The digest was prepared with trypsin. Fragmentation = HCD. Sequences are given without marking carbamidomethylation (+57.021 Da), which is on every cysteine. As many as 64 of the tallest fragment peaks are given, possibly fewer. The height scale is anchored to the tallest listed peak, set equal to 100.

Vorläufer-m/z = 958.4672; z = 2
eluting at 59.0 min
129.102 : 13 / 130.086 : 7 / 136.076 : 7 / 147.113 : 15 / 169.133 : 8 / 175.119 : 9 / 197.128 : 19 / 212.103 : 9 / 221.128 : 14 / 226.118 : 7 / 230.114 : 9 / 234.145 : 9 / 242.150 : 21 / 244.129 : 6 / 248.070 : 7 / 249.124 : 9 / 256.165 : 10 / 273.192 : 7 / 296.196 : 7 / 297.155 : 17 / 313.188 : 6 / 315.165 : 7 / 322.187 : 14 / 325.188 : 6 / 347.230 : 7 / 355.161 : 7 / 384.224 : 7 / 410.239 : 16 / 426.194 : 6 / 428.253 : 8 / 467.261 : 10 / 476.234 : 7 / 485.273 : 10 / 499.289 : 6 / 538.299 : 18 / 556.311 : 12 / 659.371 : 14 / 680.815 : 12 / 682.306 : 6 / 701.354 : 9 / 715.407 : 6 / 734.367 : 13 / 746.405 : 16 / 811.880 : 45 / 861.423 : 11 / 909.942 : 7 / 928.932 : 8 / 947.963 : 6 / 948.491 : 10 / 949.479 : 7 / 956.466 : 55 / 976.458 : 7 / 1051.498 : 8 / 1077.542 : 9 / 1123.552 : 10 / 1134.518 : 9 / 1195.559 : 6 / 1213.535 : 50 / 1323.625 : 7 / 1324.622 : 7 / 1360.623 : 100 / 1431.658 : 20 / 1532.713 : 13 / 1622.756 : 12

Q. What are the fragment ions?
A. {"y1 +K": 147.113, "y2 +S": 234.145, "y3 +L": 347.230, "y6 +PSQ": 659.371, "y7 +S": 746.405, "y8 +D": 861.423, "y9 +D": 976.458, "y11 +SA": 1134.518, "y13 +PE": 1360.623, "y13^2": 680.815, "y14 +A": 1431.658, "y15 +T": 1532.713, "b3 +AAL": 256.165, "b4 +Q": 384.224, "b5 +T": 485.273, "b6 +A": 556.311, "y1-H2O": 129.102, "y1-NH3": 130.086, "b5-H2O": 467.261, "b6-H2O": 538.299, "internal ALQ": 313.188}

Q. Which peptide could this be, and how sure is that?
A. AALQTAPESADDSPSQLSK [confident, 99%]

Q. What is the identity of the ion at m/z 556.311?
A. That's b6 at m/z 556.311, in other words the first 6 residues (AALQTA), charge 1+.

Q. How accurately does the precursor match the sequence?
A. The calculated value is m/z 958.4658, and the resulting error is +1.5 ppm.

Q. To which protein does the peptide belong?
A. Forkhead box protein O3 (FOXO3, O43524), residues 272 to 290.

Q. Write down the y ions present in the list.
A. y1, y2, y3, y6, y7, y8, y9, y11, y13, y14 and y15.